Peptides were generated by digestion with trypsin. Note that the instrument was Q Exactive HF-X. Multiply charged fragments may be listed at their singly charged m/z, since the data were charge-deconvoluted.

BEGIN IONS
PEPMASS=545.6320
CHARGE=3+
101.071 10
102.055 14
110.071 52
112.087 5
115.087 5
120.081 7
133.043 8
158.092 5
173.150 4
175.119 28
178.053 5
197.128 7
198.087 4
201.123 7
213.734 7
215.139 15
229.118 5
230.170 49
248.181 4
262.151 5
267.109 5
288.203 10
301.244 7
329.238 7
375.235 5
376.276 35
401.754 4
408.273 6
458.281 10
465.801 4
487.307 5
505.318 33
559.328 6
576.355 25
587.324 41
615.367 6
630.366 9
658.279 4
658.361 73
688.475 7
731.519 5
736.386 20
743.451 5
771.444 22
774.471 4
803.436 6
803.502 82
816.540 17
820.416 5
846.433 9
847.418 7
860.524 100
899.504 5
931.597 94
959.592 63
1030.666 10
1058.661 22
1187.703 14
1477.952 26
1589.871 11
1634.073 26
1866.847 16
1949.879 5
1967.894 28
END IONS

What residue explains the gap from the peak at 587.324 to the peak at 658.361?
gap=71.037; residue=alanine (A); residue mass=71.037

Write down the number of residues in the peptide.
A total of 10 residues.

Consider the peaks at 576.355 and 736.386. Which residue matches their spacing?
Between the peaks lies a gap of 160.031, matching cysteine (C) with carbamidomethylation, for which the residue mass is 160.031.

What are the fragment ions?
y1 +K(+229.16) at 376.276; y2 +E at 505.318; y3 +A at 576.355; y4 +C(+57.02) at 736.386; b1 +(+229.16)-V at 329.238; b2 +E at 458.281; b3 +E at 587.324; b4 +A at 658.361; b5 +I at 771.444; b6 +Q at 899.504; y2-H2O at 487.307; y5-H2O at 846.433; y5-NH3 at 847.418; a1 at 301.244; a3 at 559.328; a4 at 630.366; a5 at 743.451; Imm-Q at 101.071; Imm-E at 102.055; Imm-C(cam) at 133.043; intact tag at 230.170

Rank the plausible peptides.
(+229.16)-VEEAIQC(+57.02)AEK(+229.16)
P(correct): 99%